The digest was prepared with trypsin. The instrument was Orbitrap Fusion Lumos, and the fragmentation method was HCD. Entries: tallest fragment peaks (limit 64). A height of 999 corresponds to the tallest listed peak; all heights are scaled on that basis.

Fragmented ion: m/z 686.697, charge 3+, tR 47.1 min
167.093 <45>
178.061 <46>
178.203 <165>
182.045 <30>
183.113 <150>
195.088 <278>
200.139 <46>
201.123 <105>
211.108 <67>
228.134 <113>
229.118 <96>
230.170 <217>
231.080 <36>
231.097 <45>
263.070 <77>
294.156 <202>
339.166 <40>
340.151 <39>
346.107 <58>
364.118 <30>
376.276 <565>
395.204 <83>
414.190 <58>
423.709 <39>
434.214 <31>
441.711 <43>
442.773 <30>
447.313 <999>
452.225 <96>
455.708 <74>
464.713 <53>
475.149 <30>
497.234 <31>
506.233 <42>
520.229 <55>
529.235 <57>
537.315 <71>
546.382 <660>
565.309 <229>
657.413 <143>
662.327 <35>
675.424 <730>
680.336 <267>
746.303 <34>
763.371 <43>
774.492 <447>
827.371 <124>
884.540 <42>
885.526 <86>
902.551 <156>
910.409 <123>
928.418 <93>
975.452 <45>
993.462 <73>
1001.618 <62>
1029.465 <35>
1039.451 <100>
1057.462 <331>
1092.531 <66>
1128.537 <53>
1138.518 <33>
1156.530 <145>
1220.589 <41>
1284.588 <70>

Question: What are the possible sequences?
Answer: GHVTGIDM[Oxidation]TEVQVEVAK[TMT6plex]
Assignment confidence: confident, 99%
Lower-ranked matches: n/a

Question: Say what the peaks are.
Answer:
* 167.093 = a2
* 183.113 = VT-H2O internal
* 195.088 = b2
* 200.139 = VQ-CO internal
* 201.123 = VT internal
* 228.134 = VQ internal
* 229.118 = ID internal
* 230.170 = tag ion
* 231.097 = TE internal
* 263.070 = DM[Oxidation] internal
* 294.156 = b3
* 346.107 = DM[Oxidation]T-H2O internal
* 364.118 = DM[Oxidation]T internal
* 376.276 = y1
* 395.204 = b4
* 414.190 = b8++
* 434.214 = b5-H2O
* 442.773 = y6-H2O++
* 447.313 = y2
* 452.225 = b5
* 455.708 = b9-H2O++
* 464.713 = b9++
* 520.229 = b10-H2O++
* 529.235 = b10++
* 537.315 = a6
* 546.382 = y3
* 565.309 = b6
* 657.413 = y4-H2O
* 662.327 = b7-H2O
* 675.424 = y4
* 680.336 = b7
* 763.371 = b8-CH4SO
* 774.492 = y5
* 827.371 = b8
* 884.540 = y6-H2O
* 885.526 = y6-NH3
* 902.551 = y6
* 910.409 = b9-H2O
* 928.418 = b9
* 993.462 = b10-CH4SO
* 1001.618 = y7
* 1029.465 = a10
* 1039.451 = b10-H2O
* 1057.462 = b10
* 1092.531 = b11-CH4SO
* 1128.537 = a11
* 1138.518 = b11-H2O
* 1156.530 = b11
* 1220.589 = b12-CH4SO
* 1284.588 = b12

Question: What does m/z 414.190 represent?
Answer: Assignment for m/z 414.190: b8++, i.e. the first 8 residues (GHVTGIDM), charge 2+.

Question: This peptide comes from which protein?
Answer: Arsenite methyltransferase (As3mt, Q91WU5), residues 97 to 113.

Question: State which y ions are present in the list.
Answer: y1, y2, y3, y4, y5, y6 and y7.